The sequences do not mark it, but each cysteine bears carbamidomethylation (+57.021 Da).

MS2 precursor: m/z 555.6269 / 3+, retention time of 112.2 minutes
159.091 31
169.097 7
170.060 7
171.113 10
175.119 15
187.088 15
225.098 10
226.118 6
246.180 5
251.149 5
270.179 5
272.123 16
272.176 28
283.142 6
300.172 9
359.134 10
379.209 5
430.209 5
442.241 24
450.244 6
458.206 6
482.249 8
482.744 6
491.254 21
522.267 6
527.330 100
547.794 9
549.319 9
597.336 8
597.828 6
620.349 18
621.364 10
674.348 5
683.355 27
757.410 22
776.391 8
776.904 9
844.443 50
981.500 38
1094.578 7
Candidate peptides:
- LWGDVIHSHAVQFR (0.99)
Modifications: none
Theoretical neutral mass: 1663.8583 Da
Precursor mass error: +0.3 ppm
From protein: Metallo-beta-lactamase putative exported protein (Rmet_5335, Q1LCD2)
Species: Cupriavidus metallidurans
Observed mass: 1663.859 Da
Order not shown by the fragments: G3-D4, Q12-F13
Marked peaks: y1 +R = 175.119 | y3 +QF = 450.244 | y4 +V = 549.319 | y5 +A = 620.349 | y6 +H = 757.410 | y6²⁺ = 379.209 | y7 +S = 844.443 | y8 +H = 981.500 | y8²⁺ = 491.254 | y9 +I = 1094.578 | y9²⁺ = 547.794 | y10²⁺ +V = 597.336 | y12²⁺ +GD = 683.355 | y13²⁺ +W = 776.391 | b2 +LW = 300.172 | y8-H2O²⁺ = 482.249 | y8-NH3²⁺ = 482.744 | y12-H2O²⁺ = 674.348 | a2 = 272.176 | internal AV = 171.113 | internal HS = 225.098 | internal IH = 251.149 | internal GDV = 272.123 | internal WGD = 359.134 | internal WGDV = 458.206 | imm W = 159.091

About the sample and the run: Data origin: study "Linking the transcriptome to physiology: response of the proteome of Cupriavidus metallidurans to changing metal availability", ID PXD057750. organism=Cupriavidus metallidurans CH34. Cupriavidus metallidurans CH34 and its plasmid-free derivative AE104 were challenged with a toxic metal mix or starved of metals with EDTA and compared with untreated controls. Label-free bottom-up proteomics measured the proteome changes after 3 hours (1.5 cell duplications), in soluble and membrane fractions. The protease used was trypsin. Spectra were acquired by HCD fragmentation; the instrument was Orbitrap Exploris 480.